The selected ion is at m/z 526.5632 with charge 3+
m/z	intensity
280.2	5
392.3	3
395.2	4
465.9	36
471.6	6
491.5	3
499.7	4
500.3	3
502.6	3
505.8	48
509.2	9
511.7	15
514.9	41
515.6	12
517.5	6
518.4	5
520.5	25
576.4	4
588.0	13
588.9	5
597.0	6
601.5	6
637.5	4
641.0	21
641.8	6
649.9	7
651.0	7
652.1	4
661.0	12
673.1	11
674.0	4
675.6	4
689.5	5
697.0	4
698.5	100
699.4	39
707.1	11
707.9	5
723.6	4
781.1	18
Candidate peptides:
* QEGATFNHHFENF, highly likely
Modified residues: none
Molecular formula: C71H92N20O22
Calculated monoisotopic mass: 1576.6695 Da
Precursor mass error: -1.1 ppm
Backbone bonds with an ion: 4 of 12
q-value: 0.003
Precursor neutral mass: 1576.668 Da
Ions assigned:
  280.2 y2
  661.0 y11(2+)
  511.7 b9(2+)
  649.9 b11(2+)
  707.1 b12(2+)
  588.0 y9-18(2+)
  641.0 b11-18(2+)

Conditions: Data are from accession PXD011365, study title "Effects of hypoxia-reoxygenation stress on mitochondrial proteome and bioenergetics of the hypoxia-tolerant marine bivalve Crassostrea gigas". In terms of species, the sample is from Magallana gigas. Sample conditions: material: gill mitochondria; extract: phosphoprotein-enriched mitochondrial proteins. Digestion protease: trypsin. Peptide fragmentation: CID. Fragment m/z values are accurate only to about 0.5.